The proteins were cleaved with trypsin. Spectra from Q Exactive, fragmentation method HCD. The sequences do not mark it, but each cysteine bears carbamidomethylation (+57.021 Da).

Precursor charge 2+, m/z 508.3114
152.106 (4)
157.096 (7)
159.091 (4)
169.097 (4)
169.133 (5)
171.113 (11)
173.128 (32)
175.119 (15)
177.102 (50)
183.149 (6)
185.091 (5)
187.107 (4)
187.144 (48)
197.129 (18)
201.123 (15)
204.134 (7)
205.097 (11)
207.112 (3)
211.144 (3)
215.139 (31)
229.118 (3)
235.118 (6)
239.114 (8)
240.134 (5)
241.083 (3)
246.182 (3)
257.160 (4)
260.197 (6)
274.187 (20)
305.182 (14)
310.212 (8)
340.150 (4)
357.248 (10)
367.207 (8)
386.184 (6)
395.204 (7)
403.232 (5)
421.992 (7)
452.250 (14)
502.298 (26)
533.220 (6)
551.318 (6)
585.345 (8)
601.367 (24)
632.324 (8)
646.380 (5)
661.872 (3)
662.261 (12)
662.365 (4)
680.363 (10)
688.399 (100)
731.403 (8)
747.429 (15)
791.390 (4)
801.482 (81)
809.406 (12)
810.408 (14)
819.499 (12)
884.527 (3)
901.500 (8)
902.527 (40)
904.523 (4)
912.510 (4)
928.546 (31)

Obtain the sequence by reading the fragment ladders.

Precursor m/z 508.3114, charge 2+, neutral mass 1014.608 Da.

The y ions, taken from the C-terminus, build up from water plus a proton (19.018):
y1 175.119: +156.101 = R
y2 274.187: +99.068 = V
y3 403.232: +129.045 = E
y4 502.298: +99.066 = V
y5 601.367: +99.069 = V
y6 688.399: +87.032 = S
y7 801.482: +113.083 = L/I
y8 902.527: +101.045 = T
Gap from the last y ion to MH+: 113.09 = L/I

Assigned peptide ITISVVEVR, theoretical mass 1014.607 Da. Telling L from I takes more than these masses.

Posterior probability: 0.99
Fragment assignments:
169.097,internal-SV-18
173.128,internal-IS-28
175.119,y1
187.107,internal-SV
187.144,a2
197.129,b2-18
201.123,internal-IS
215.139,b2
229.118,internal-VE
257.160,y2-17
274.187,y2
310.212,b3-18
403.232,y3
502.298,y4
601.367,y5
688.399,y6
801.482,y7
884.527,y8-18
902.527,y8